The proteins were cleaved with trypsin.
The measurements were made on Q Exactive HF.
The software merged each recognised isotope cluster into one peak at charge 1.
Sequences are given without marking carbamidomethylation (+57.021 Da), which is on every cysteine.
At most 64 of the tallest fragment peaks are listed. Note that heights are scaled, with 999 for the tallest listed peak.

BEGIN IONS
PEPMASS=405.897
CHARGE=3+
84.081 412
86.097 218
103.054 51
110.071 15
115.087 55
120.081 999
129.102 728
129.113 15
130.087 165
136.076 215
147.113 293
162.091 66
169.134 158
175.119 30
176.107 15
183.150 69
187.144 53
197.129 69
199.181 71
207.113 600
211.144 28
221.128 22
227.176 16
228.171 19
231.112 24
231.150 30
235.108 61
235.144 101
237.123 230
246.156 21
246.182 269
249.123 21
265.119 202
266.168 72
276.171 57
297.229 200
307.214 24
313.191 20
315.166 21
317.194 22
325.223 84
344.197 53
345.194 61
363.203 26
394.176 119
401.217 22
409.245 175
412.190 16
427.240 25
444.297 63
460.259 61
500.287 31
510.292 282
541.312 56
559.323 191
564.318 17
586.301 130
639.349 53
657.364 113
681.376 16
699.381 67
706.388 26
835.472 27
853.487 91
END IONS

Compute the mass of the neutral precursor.
Mass (neutral) 1214.669 Da, computed as (m/z − 1.00728) × 3.

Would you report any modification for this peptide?
The answer is no.

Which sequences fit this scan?
SFKPVFTYVK
Probability correct: 99%
Also possible: none found

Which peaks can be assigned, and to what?
84.081 -> immonium K-NH3, 120.081 -> immonium F, 129.102 -> y1-H2O, 130.087 -> y1-NH3, 136.076 -> immonium Y, 147.113 -> y1, 169.134 -> int. PV-CO, 197.129 -> int. PV, 207.113 -> a2, 221.128 -> int. FT-CO, 228.171 -> y2-H2O, 231.112 -> int. FT-H2O, 235.108 -> b2, 237.123 -> int. TY-CO, 246.182 -> y2, 249.123 -> int. FT, 265.119 -> int. TY, 276.171 -> int. FK, 325.223 -> int. KPV, 344.197 -> int. PVF, 345.194 -> b3-H2O, 363.203 -> b3, 394.176 -> int. FTY-H2O, 409.245 -> y3, 412.190 -> int. FTY, 427.240 -> y7 2+, 460.259 -> b4, 510.292 -> y4, 541.312 -> b5-H2O, 559.323 -> b5, 639.349 -> y5-H2O, 657.364 -> y5, 706.388 -> b6, 835.472 -> y7-H2O, 853.487 -> y7

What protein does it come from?
Ysc84 actin-binding domain-containing protein (BJF96_g4041, A0A2J8C6X9), residues 447 to 456.

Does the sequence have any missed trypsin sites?
No site was missed.

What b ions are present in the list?
b2, b3, b4, b5 and b6.